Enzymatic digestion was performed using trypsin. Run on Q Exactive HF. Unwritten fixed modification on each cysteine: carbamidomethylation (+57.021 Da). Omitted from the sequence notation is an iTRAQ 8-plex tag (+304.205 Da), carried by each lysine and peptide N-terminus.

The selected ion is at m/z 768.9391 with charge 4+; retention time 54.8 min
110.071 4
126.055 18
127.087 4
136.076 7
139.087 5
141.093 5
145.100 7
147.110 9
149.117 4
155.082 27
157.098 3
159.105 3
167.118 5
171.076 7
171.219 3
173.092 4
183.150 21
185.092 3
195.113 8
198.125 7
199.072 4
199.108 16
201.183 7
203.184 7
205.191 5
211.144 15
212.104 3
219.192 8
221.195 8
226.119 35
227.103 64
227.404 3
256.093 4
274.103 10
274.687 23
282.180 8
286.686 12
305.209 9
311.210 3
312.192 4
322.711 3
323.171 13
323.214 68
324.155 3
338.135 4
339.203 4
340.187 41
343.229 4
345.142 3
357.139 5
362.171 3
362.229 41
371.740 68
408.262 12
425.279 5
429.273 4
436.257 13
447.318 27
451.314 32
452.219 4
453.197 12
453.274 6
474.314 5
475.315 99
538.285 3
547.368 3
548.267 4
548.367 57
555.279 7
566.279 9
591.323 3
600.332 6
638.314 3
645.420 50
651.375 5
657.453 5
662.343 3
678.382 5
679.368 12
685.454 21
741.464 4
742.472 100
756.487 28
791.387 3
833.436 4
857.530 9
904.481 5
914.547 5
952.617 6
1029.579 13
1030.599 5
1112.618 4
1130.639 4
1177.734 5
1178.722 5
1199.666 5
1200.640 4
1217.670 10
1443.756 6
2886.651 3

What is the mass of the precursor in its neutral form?
It comes to 3071.727 Da, via (m/z − 1.00728) × 4.

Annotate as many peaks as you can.
451.314 [y1]; 548.367 [y2]; 274.687 [y2^2]; 645.420 [y3]; 323.214 [y3^2]; 742.472 [y4]; 371.740 [y4^2]; 952.617 [y6]; 1177.734 [y9]; 362.229 [b1]; 475.315 [b2]; 685.454 [b4]; 756.487 [b5]; 857.530 [b6]; 914.547 [b7]; 1029.579 [b8]; 1130.639 [b9]; 1217.670 [b10]; 1443.756 [b12]; 1112.618 [b9-H2O]; 1199.666 [b10-H2O]; 447.318 [a2]; 657.453 [a4]; 127.087 [internal-PG-CO]; 155.082 [internal-PG]; 157.098 [internal-SP-CO]; 167.118 [internal-PP-CO]; 173.092 [internal-AT]; 183.150 [internal-IP-CO]; 185.092 [internal-SP]; 195.113 [internal-PP]; 199.108 [internal-PE-CO]; 211.144 [internal-IP]; 226.119 [internal-PGA]; 227.103 [internal-PE]; 256.093 [internal-TGD-H2O]; 274.103 [internal-TGD]; 282.180 [internal-PLA]; 323.171 [internal-PGAP]; 324.155 [internal-PEP]; 339.203 [internal-LPGA]; 340.187 [internal-PEL]; 345.142 [internal-ATGD]; 453.197 [internal-PEPE]; 566.279 [internal-PEPEL]; 305.209 [intact tag]

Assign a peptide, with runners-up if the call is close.
GIPLATGDTSPEPELLPGAPLPPPK 0.99

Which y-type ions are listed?
y1, y2, y3, y4, y6 and y9.